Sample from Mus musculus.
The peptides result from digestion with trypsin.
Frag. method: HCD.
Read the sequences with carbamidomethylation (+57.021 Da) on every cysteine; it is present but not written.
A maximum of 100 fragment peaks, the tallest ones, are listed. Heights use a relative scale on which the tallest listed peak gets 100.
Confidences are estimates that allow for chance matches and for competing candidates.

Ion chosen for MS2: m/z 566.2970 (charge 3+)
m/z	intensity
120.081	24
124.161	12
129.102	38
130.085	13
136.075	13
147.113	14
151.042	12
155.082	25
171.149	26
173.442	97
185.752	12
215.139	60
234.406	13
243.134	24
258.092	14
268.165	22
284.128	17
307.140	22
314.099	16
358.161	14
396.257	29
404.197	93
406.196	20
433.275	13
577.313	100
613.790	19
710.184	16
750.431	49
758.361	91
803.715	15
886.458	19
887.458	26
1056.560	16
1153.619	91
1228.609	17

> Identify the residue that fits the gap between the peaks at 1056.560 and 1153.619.
Measured gap 97.059 versus residue mass 97.053: a match to proline (P).

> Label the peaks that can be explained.
mz,ion
147.113,y1 +K
307.140,y2 +C
404.197,y3 +P
758.361,y6 +PWA
886.458,y7 +K
1056.560,y9 +GI
1153.619,y10 +P
577.313,y10^2
243.134,b2 +LE
358.161,b3 +D
129.102,y1-H2O
130.085,y1-NH3
215.139,a2
155.082,internal PG
258.092,internal PC
268.165,internal PGI
396.257,internal PGIK

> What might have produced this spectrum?
LEDSVPGIKPWAPCK
Match confidence: 0.99